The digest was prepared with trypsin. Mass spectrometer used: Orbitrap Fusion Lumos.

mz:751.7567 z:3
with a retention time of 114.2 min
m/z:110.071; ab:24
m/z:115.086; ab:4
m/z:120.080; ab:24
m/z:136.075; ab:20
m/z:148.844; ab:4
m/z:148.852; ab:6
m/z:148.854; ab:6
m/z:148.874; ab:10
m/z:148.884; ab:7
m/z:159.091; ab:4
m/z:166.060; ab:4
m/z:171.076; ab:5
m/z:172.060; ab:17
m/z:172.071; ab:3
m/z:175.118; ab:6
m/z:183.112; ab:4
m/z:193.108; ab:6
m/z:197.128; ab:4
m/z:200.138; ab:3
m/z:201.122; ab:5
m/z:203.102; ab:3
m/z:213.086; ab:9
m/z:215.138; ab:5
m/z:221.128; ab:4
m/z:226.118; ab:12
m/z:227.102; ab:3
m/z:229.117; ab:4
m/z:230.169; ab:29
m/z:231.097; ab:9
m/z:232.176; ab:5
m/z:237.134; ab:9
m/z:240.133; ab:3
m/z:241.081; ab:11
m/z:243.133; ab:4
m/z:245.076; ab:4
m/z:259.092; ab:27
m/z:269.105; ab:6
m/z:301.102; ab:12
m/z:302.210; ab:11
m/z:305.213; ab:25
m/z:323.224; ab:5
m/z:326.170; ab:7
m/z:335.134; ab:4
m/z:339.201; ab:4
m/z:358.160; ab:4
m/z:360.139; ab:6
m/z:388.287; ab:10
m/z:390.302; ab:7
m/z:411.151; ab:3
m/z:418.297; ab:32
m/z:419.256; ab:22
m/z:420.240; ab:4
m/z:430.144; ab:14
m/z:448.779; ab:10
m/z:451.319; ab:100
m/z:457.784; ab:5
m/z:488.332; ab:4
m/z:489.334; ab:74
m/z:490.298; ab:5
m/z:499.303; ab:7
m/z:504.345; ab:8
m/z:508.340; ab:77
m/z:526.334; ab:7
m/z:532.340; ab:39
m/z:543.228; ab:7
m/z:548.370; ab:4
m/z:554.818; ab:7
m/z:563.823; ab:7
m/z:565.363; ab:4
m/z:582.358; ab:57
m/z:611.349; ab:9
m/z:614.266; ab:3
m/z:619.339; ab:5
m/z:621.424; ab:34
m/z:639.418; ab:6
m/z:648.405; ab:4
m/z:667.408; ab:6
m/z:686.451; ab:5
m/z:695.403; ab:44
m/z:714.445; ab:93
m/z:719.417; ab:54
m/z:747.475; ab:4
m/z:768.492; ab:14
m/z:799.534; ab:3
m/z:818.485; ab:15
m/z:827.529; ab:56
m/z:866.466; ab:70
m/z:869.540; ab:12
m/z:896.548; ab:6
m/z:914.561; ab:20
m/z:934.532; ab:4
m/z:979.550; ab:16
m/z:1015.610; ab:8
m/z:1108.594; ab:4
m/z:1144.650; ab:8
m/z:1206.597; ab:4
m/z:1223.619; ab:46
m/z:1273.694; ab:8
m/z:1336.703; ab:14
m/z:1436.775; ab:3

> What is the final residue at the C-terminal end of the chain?
K, that is, lysine.

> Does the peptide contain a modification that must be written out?
Yes. Present: a TMTpro tag on the N-terminus and a TMTpro tag on K14.

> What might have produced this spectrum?
(tmtpro)-NIYGNIEDLVVHMK(tmtpro)
Confidence: 99%

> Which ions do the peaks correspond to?
y1 (451.32), b5 (866.47), y2 (582.36), y3 (719.42), b8 (1223.62), b3 (695.40), b2 (532.34), whole tag (305.21), immonium H (110.07), b1 (419.26), immonium Y (136.08), b6 (979.55), y4 (818.49), b9 (1336.70), a2 (504.35), a3 (667.41), int(IED) (358.16), b7 (1108.59), b8-NH3 (1206.60), int(YGN) (335.13)

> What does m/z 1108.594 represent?
m/z 1108.594 is labelled b7, which refers to the first 7 residues (NIYGNIE), charge 1+.

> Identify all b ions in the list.
b1, b2, b3, b5, b6, b7, b8 and b9.

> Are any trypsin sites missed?
No site was missed.